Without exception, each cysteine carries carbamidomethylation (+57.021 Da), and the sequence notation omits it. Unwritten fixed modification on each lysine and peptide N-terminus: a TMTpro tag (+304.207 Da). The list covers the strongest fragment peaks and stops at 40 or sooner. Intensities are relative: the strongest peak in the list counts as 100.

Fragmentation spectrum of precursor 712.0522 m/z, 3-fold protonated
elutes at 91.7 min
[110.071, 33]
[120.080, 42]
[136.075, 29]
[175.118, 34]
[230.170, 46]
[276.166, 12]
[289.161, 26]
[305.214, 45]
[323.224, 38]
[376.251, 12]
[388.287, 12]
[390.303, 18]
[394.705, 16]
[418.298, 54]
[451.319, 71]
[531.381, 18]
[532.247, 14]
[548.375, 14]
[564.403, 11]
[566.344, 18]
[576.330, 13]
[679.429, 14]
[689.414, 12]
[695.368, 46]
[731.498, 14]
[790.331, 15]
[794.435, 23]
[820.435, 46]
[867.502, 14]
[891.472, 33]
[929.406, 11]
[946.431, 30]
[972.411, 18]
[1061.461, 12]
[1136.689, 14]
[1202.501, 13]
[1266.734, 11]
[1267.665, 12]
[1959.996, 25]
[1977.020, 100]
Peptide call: ILISLATGN[+0.9840]REEGGENR (confidence 99%)
PTMs: deamidation on N9 | Monoisotopic mass: 2133.1351 Da | Explained intensity: 29% | Bond coverage: 9 of 16 | Neutral mass: 2133.135 Da | Stretches of unproven order: I3-S4, L5-G8, G13-E15
What each peak is: y1 175.12, y2 289.16, cleaved tag 305.21, a1 390.30, b1 418.30, b2 531.38, y5 532.25, b4 731.50, y7 790.33, y8-NH3 929.41, y8 946.43, y9 1061.46, y11-NH3 1202.50

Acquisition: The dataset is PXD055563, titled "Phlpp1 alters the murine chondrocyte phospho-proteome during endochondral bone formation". Sample species: Mus musculus. Cleaved with trypsin. Spectrometer: Orbitrap Fusion Lumos.